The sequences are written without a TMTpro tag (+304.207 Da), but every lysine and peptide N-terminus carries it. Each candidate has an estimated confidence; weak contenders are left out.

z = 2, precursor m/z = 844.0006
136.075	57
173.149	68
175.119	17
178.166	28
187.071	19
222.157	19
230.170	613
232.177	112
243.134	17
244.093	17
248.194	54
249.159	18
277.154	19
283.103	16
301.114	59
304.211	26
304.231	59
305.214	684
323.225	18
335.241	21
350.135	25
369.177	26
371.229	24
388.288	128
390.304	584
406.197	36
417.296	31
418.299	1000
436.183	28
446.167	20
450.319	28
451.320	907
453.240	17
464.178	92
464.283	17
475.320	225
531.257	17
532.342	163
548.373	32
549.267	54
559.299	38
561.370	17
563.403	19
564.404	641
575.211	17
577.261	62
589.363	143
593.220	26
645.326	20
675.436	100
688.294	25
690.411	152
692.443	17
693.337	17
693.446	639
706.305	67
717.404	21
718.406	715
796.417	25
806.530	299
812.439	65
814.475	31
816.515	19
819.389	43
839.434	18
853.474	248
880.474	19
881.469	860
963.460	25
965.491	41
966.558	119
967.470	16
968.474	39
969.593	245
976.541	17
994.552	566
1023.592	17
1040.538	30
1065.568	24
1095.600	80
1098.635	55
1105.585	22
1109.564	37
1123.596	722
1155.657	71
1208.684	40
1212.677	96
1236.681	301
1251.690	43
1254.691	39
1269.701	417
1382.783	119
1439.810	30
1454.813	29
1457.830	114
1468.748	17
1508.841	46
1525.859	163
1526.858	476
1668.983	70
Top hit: IGGGEYIELK
Chance of being right: 99%
PTMs: only the fixed ones | Chemical formula: C65[13C]14H129N13[15N]4O22 | Share of listed intensity explained: 75% | Cleavages seen: 9 of 9 | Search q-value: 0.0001 | Source protein: Titin (Ttn, A2ASS6) | Measured neutral mass: 1685.987 Da | Order not shown by the fragments: none
Ions assigned:
ion	m/z
immonium Y	136.075
int. GE	187.071
int. IE	243.134
int. GGE	244.093
int. YI-CO	249.159
int. YI	277.154
int. GGGE	301.114
whole tag	305.214
int. GEY	350.135
a1	390.304
int. EYI	406.197
b1	418.299
y1	451.320
b2	475.320
b3	532.342
a4	561.370
y2	564.404
b4	589.363
y3-H2O	675.436
a5	690.411
y3	693.446
b5	718.406
y4	806.530
a6	853.474
b6	881.469
a7	966.558
y5	969.593
b7-H2O	976.541
b7	994.552
a8	1095.600
y6	1098.635
b8-H2O	1105.585
b8	1123.596
y7	1155.657
a9	1208.684
y8	1212.677
b9	1236.681
y9-H2O	1251.690
y9	1269.701

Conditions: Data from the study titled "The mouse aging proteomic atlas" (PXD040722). The sample material stems from Mus musculus. The sample: strain: C57BL/6J; genotype: wild type; mixed in run: ages 6, 15, 24 and 30 months. Enzyme: trypsin. These spectra were measured on Orbitrap Fusion Lumos.